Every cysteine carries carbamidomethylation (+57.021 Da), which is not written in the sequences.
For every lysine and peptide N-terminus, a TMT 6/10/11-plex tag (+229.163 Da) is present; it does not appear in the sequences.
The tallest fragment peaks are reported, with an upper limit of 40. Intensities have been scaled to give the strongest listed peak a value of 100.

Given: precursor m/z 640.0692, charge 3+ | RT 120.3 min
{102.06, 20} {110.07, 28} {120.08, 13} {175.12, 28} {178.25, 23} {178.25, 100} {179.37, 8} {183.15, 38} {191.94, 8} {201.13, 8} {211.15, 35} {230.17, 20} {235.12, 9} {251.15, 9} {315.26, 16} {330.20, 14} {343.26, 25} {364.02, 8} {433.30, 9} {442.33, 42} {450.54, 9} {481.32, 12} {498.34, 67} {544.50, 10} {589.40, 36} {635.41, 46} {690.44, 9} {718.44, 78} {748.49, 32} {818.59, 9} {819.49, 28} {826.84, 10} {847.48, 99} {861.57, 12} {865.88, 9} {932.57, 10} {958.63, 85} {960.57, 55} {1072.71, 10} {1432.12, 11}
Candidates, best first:
- IVFEELPILHPIIR [0.99]
PTMs: only the fixed ones; Formula: C90[13C]4H153N20[15N]O21; Calculated mass: 1917.1654 Da; Mass error: +10.6 ppm; Explained intensity: 78%; Bond coverage: 11 of 13; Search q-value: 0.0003; Protein: TIGR02677 family protein (Dhaf_2033, B8FRF5); Location: 426-439; Observed mass: 1917.186 Da; Order not fixed by the main ion series: P11-I13
Explained peaks: y1 = 175.12; y4 = 498.34; y5 = 635.41; y6 = 748.49; y7 = 861.57; y8 = 958.63; b1 = 343.26; b2 = 442.33; b3 = 589.40; b4 = 718.44; b5 = 847.48; b6 = 960.57; y4-NH3 = 481.32; a1 = 315.26; a4 = 690.44; a5 = 819.49; a6 = 932.57; int LP-CO = 183.15; int LP = 211.15; int HP = 235.12; int LH = 251.15; immonium E = 102.06; immonium H = 110.07; immonium F = 120.08; tag ion = 230.17

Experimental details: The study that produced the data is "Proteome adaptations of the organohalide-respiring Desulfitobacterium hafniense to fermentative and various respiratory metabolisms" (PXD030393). Species: Desulfitobacterium hafniense DCB-2. Protease for the digest: trypsin. Instrument = Orbitrap Fusion Lumos; fragmentation = HCD.